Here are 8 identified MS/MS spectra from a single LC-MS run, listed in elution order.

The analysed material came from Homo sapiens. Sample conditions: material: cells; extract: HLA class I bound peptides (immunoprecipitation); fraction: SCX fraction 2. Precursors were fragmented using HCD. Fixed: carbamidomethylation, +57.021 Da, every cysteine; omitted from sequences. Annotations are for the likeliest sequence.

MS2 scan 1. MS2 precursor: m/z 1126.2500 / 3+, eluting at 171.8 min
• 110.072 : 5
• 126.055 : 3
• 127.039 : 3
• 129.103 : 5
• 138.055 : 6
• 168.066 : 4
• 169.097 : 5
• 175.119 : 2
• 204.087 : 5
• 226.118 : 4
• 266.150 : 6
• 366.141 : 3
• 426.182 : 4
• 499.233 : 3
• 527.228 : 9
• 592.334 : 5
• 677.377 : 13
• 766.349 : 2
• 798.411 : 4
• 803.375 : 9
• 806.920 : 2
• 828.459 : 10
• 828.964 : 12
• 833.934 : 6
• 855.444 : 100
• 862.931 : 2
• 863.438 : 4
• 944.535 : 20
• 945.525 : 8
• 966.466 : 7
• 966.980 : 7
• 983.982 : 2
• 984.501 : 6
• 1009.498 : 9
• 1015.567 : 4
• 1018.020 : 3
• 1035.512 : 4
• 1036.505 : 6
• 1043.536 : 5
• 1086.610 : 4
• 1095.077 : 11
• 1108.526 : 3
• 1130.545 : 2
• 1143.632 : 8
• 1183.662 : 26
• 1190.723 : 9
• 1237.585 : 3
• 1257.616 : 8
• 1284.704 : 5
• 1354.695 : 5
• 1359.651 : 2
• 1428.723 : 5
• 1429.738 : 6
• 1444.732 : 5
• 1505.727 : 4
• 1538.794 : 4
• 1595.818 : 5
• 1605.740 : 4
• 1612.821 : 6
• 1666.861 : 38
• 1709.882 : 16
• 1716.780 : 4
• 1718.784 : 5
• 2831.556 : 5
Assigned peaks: 110.072: imm H, 169.097: internal-AP, 175.119: y1, 226.118: b3, 266.150: internal-APP, 426.182: internal-PPAC, 527.228: internal-PPACT, 592.334: y13^2, 677.377: y7, 798.411: b17^2, 806.920: y17^2, 833.934: b18^2, 855.444: y18^2, 944.535: y10, 1015.567: y11, 1086.610: y12, 1183.662: y13, 1257.616: b14, 1284.704: y14, 1354.695: b15, 1444.732: y15, 1595.818: b17, 1612.821: y17, 1666.861: b18, 1709.882: y18
Shortlist:
1) GAPSPGVLGPHASEPQLAPPACTPAAPAVPGPPGPR selected as M+1, probability 90%
Calculated monoisotopic mass: 3374.7194 Da
Intensity explained: 60%
Protein match: Serine/threonine-protein kinase PAK 4 (PAK4, O96013)

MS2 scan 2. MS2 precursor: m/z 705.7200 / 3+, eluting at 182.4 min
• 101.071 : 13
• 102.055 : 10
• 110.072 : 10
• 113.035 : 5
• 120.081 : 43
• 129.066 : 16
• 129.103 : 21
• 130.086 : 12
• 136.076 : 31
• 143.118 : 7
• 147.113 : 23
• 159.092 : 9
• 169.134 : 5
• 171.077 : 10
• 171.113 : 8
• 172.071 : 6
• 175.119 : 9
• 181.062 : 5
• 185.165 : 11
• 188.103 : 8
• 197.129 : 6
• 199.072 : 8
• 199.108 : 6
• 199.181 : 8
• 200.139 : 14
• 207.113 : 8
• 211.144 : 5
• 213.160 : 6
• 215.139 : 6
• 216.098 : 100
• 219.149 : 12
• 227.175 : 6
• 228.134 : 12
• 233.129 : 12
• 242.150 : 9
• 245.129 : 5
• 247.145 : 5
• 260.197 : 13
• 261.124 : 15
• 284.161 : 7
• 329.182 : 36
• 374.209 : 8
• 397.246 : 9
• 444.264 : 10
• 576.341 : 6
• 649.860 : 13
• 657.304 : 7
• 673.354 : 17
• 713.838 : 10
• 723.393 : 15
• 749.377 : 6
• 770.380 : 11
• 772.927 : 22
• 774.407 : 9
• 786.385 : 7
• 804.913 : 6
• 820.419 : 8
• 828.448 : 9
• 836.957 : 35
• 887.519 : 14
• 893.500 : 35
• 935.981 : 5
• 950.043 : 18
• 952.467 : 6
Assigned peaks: 101.071: imm Q, 102.055: imm E, 129.103: y1-H2O, 130.086: y1-NH3, 147.113: y1, 171.113: internal-PT-CO, 188.103: a2, 197.129: internal-TI-H2O, 199.072: b2-NH3, 199.108: internal-PT, 199.181: internal-LL-CO, 200.139: internal-NL-CO, 211.144: internal-IP, 215.139: internal-TI, 216.098: b2, 227.175: internal-LL, 228.134: internal-NL, 242.150: internal-LQ, 260.197: y2, 329.182: b3, 444.264: y8^2, 576.341: y5, 723.393: y12^2, 772.927: y13^2, 828.448: y14-NH3^2, 836.957: y14^2, 887.519: y8, 893.500: y15^2, 950.043: y16^2
Shortlist:
1) TNLLQVCERIPTISTQLK selected as M+1, probability 90%
Calculated monoisotopic mass: 2113.1565 Da
Intensity explained: 58%
Protein match: Vinculin (VCL, P18206)

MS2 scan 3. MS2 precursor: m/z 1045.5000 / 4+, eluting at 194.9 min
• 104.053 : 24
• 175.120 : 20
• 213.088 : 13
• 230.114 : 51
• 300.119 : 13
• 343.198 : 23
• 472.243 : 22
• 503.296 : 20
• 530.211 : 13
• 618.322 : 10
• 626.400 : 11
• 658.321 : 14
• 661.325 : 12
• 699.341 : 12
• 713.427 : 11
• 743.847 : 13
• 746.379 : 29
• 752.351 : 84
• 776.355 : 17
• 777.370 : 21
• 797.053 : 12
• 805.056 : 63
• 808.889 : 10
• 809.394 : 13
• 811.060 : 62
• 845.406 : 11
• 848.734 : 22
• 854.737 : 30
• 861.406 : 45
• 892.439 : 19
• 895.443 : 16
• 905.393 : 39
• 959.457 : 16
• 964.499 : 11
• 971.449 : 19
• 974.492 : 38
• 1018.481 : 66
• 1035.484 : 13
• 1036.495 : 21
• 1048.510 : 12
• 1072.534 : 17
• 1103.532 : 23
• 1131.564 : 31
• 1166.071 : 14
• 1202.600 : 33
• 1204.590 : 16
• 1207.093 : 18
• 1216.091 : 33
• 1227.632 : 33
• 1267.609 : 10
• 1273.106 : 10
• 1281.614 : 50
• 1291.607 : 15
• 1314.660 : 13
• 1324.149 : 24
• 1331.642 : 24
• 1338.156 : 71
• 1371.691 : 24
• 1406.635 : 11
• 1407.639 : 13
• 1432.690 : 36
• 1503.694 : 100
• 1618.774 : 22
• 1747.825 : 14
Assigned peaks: 104.053: imm M, 175.120: y1, 213.088: internal-PD, 230.114: a2, 300.119: internal-PDS, 503.296: y4, 530.211: internal-PDSTE, 618.322: y5, 699.341: b6, 743.847: y13-NH3^2, 746.379: y6, 752.351: y13^2, 777.370: b20^3, 808.889: y14^2, 809.394: y14^2 iso1, 811.060: b21^3, 854.737: b22^3, 861.406: y7, 892.439: b23^3, 974.492: y8, 1036.495: y26^3, 1048.510: b18^2, 1103.532: y9, 1204.590: y10, 1207.093: b21-H2O^2, 1216.091: b21^2, 1273.106: b22-NH3^2, 1281.614: b22^2, 1291.607: y11, 1338.156: b23^2, 1406.635: y12, 1407.639: y12 iso1, 1503.694: y13, 1747.825: y15
Shortlist:
1) EQGLRDIASTPHELYRNDYATMLPDSTEIDQDTINR selected as M+1, probability 90%
Calculated monoisotopic mass: 4176.9658 Da
Intensity explained: 58%
Protein match: Collagen alpha-2(VI) chain (COL6A2, P12110)

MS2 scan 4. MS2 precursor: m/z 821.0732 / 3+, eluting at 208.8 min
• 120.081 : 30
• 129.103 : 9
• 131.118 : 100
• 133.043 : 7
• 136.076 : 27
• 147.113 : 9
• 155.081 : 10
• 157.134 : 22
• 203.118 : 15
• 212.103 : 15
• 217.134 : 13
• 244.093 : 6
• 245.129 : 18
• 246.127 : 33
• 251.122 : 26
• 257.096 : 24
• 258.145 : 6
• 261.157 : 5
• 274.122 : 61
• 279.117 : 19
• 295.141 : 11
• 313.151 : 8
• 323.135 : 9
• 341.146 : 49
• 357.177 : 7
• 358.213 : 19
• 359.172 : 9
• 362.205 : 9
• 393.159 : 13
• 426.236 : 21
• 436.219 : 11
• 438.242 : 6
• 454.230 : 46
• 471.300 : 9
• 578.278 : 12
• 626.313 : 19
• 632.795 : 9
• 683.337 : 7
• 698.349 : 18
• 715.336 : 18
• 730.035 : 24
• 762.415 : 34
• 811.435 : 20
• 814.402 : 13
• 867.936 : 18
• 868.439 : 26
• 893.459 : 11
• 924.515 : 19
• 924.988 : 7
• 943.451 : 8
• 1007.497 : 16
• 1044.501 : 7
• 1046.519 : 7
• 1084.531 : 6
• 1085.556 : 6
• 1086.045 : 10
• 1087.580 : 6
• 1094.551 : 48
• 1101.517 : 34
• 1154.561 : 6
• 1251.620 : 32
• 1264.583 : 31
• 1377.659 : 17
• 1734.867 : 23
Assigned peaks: 120.081: imm F, 129.103: y1-H2O, 133.043: imm C(cam), 136.076: imm Y, 147.113: y1, 212.103: internal-PGG, 244.093: internal-GGQ[Deamidated], 246.127: a2, 261.157: y2, 274.122: b2, 341.146: internal-PGGQ[Deamidated], 357.177: internal-GGQ[Deamidated]L, 358.213: internal-LPF, 362.205: y3, 454.230: internal-PGGQ[Deamidated]L, 471.300: internal-LPFL, 578.278: y5, 632.795: y11^2, 715.336: y6, 730.035: y20^3, 814.402: y7, 867.936: y15^2, 868.439: y15^2 iso1, 943.451: y8, 1044.501: y9, 1085.556: y20-H2O^2, 1086.045: y20-NH3^2, 1094.551: y20^2, 1101.517: y10, 1264.583: y11, 1377.659: y12, 1734.867: y15
Shortlist:
1) LCPGGQ[Deamidated]LPFLLYGTEVHTDTNK, probability 99%
Calculated monoisotopic mass: 2460.1995 Da
Intensity explained: 54%
Protein match: Chloride intracellular channel protein 1 (CLIC1, O00299)

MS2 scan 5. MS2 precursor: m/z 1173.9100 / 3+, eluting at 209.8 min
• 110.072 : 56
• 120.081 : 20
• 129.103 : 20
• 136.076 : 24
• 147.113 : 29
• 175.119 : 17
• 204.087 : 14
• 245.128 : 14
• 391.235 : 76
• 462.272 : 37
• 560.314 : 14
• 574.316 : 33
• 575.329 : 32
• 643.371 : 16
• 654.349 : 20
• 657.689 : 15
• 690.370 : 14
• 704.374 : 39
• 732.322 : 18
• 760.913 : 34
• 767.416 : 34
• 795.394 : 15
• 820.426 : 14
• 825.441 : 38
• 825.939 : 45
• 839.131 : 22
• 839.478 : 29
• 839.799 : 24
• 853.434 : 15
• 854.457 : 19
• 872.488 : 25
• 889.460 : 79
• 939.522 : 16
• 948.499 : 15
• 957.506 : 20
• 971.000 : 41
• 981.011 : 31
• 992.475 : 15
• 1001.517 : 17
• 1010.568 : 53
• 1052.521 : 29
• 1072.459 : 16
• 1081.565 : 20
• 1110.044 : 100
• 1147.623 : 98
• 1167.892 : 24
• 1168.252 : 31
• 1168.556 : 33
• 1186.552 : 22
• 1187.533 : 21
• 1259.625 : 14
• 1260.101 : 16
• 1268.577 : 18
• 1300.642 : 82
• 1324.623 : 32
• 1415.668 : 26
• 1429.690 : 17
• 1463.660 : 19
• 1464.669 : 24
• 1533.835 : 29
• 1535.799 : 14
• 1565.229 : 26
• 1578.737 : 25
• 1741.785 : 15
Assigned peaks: 110.072: imm H, 120.081: imm F, 129.103: y1-H2O, 136.076: imm Y, 147.113: y1, 245.128: internal-PF, 391.235: y3, 462.272: y4, 574.316: b10^2, 704.374: b12^2, 760.913: b13^2, 825.441: b14^2, 825.939: b14^2 iso1, 872.488: y8, 889.460: b15^2, 939.522: b8, 971.000: b16^2, 1010.568: b9, 1052.521: b17^2, 1110.044: b18^2, 1147.623: b10, 1167.892: precursor-NH3^3, 1186.552: y20^2, 1300.642: y12, 1415.668: y13, 1578.737: y14, 1741.785: y15
Shortlist:
1) RIEVEQALAHPYLEQYYDPSDEPIAEAPFK selected as M+1, probability 90%
Calculated monoisotopic mass: 3517.7042 Da
Intensity explained: 59%
Protein match: Mitogen-activated protein kinase 1 (MAPK1, P28482)

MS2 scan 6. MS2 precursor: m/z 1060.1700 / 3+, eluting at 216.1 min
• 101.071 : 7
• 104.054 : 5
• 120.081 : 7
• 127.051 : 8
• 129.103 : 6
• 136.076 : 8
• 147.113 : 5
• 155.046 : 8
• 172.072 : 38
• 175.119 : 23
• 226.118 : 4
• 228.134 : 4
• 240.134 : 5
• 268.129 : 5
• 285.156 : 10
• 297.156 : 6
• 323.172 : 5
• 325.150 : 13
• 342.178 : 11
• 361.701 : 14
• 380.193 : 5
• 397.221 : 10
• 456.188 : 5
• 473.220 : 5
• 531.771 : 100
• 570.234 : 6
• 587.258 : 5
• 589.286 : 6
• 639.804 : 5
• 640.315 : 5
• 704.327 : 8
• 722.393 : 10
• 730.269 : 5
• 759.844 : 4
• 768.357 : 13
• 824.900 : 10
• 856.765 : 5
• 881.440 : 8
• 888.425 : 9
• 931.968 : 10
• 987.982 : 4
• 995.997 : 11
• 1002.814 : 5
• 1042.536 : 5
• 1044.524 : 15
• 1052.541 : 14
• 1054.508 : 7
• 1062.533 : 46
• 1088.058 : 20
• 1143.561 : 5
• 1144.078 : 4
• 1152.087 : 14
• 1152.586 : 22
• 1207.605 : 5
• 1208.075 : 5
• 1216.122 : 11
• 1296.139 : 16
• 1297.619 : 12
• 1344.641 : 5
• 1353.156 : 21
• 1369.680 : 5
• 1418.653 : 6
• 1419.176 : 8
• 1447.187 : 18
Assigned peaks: 101.071: imm Q, 104.054: imm M, 136.076: imm Y, 155.046: b2-NH3, 172.072: b2, 175.119: y1, 226.118: internal-PGA, 228.134: internal-NL, 268.129: b3-NH3, 285.156: b3, 325.150: b4-NH3, 342.178: b4, 361.701: y5^2, 456.188: b5-NH3, 473.220: b5, 531.771: y9^2, 570.234: b6-NH3, 587.258: b6, 589.286: y10^2, 639.804: y11^2, 704.327: y12^2, 722.393: y5, 730.269: b7-NH3, 759.844: y13-NH3^2, 768.357: y13^2, 824.900: y14^2, 881.440: y15^2, 931.968: y16^2, 995.997: y17^2, 1002.814: y26^3, 1044.524: y9-H2O, 1052.541: y18^2, 1062.533: y9, 1088.058: y19^2, 1143.561: y20-NH3^2, 1152.087: y20^2, 1152.586: y20^2 iso1, 1207.605: y21-NH3^2, 1216.122: y21^2, 1296.139: y22^2, 1344.641: y23-NH3^2, 1353.156: y23^2, 1447.187: y25^2
Shortlist:
1) GNLGMNCQQALQTLIQETDPGADYRIDR selected as M+1, probability 90%
Calculated monoisotopic mass: 3176.4979 Da
Intensity explained: 81%
Protein match: Golgi apparatus protein 1 (GLG1, Q92896)

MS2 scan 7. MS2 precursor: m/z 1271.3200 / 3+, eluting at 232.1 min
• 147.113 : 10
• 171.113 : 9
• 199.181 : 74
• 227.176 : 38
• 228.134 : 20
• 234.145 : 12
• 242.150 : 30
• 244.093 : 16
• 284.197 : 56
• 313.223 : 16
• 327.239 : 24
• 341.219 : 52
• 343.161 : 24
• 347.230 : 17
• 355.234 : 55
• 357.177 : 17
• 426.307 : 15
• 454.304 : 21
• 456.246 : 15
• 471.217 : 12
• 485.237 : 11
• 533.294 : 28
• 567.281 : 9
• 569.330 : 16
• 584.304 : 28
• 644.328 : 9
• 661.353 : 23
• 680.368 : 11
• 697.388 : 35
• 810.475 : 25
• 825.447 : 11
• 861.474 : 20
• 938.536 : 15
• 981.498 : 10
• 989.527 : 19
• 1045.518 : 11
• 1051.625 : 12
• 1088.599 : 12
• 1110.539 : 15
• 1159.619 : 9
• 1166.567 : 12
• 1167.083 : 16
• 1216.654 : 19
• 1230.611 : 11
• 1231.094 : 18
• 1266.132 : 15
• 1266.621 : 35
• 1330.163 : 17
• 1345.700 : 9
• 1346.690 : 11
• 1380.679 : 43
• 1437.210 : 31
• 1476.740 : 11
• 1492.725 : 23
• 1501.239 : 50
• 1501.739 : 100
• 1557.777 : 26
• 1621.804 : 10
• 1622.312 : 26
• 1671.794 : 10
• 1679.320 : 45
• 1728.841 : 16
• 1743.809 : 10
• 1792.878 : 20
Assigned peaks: 147.113: y1, 171.113: internal-IG, 199.181: a2, 227.176: b2, 228.134: internal-VQ, 234.145: y2, 242.150: internal-QI, 244.093: internal-DQ, 284.197: b3, 327.239: a4, 341.219: internal-IGAV, 343.161: internal-VDQ, 347.230: y3, 355.234: b4, 357.177: internal-DQI, 426.307: a5, 454.304: b5, 456.246: internal-VDQI, 485.237: internal-DQIQ, 533.294: y5, 569.330: b6, 644.328: y6-NH3, 661.353: y6, 680.368: b7-NH3, 697.388: b7, 810.475: b8, 861.474: y8, 938.536: b9, 989.527: y9, 1045.518: y19^2, 1051.625: b10, 1088.599: y10, 1159.619: y11, 1166.567: y21^2, 1216.654: y12, 1230.611: y22^2, 1266.132: y23^2, 1330.163: y24^2, 1345.700: y13, 1380.679: y25^2, 1437.210: y26^2, 1476.740: y14, 1492.725: y27-NH3^2, 1501.239: y27^2, 1501.739: y27^2 iso1, 1557.777: y28^2, 1621.804: y29^2, 1622.312: y29^2 iso1, 1679.320: y30^2, 1792.878: y33^2
Shortlist:
1) IIGAVDQIQLTQAQLEERQAEMEGAVQSIQGELSK selected as M+1, probability 90%
Calculated monoisotopic mass: 3809.9469 Da
Intensity explained: 85%
Protein match: Caveolae-associated protein 1 (CAVIN1, Q6NZI2)

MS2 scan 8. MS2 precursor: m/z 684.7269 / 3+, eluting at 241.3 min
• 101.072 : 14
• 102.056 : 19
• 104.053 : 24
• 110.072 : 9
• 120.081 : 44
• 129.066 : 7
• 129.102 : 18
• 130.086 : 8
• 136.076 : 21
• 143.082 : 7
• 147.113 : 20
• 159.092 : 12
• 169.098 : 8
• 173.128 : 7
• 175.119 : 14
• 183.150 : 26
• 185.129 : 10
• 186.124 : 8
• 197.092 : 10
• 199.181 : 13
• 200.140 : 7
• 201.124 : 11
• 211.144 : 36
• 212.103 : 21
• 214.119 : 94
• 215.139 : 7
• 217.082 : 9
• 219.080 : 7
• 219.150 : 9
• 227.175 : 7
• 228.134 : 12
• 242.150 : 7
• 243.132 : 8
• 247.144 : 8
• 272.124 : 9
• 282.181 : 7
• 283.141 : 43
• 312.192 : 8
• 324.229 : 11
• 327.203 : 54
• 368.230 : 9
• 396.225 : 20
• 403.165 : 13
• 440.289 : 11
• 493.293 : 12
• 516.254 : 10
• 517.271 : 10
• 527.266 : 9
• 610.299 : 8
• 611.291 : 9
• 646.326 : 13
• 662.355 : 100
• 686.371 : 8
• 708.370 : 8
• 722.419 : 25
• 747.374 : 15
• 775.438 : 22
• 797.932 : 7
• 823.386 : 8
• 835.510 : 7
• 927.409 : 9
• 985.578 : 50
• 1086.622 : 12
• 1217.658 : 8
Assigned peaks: 104.053: imm M, 129.102: y1-H2O, 130.086: y1-NH3, 147.113: y1, 183.150: internal-IP-CO, 185.129: internal-AL, 186.124: a2, 197.092: b2-NH3, 199.181: internal-II-CO, 200.140: internal-NI-CO, 211.144: internal-IP, 212.103: internal-PN, 214.119: b2, 219.080: internal-SM, 227.175: internal-II, 228.134: internal-NI, 272.124: internal-PSS, 283.141: internal-PNA, 312.192: internal-TPL, 324.229: internal-IIP, 327.203: b3, 396.225: internal-IPNA, 403.165: internal-PSSM, 440.289: b4, 493.293: y9^2, 527.266: internal-PNALM, 662.355: y6, 722.419: b7, 775.438: y7, 797.932: y15-H2O^2, 835.510: b8, 985.578: y9, 1086.622: y10, 1217.658: y11
Shortlist:
1) VNIIPNALMTPLIPSSMIK, probability 99%
Calculated monoisotopic mass: 2051.1523 Da
Intensity explained: 69%
Protein match: Nuclear factor of activated T-cells 5 (NFAT5, O94916)